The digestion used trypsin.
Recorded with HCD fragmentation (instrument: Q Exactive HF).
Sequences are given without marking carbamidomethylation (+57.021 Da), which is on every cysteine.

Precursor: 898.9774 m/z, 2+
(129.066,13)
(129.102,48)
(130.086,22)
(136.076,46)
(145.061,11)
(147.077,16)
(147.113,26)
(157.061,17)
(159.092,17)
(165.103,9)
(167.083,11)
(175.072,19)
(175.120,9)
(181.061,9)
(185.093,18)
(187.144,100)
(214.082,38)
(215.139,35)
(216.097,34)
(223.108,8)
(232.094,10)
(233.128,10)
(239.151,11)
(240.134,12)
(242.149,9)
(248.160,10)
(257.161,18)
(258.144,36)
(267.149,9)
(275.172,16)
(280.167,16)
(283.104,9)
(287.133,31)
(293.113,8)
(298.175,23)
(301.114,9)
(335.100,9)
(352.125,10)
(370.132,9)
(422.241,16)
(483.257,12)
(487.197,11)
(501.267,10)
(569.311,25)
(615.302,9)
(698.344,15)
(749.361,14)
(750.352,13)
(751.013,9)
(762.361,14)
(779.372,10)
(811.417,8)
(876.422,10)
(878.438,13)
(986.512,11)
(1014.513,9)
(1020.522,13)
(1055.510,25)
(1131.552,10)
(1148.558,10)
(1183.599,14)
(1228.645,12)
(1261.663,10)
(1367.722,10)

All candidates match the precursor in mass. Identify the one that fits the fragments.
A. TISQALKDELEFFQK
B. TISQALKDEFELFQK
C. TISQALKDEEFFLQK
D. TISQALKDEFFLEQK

TISQALKDELEFFQK, candidate A. Matched b and y ion counts: 12 for A, 9 for B, 8 for C and 8 for D.

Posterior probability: 0.99
Interpreted peaks: y1 at 147.113, y2 at 275.172, y3 at 422.241, y4 at 569.311, y5 at 698.344, y8 at 1055.510, y9 at 1183.599, y11 at 1367.722, b2 at 215.139, b5 at 501.267, b9 at 986.512, b11 at 1228.645, y1-H2O at 129.102, y1-NH3 at 130.086, y2-H2O at 257.161, y2-NH3 at 258.144, b5-H2O at 483.257, a2 at 187.144, int. SQA at 287.133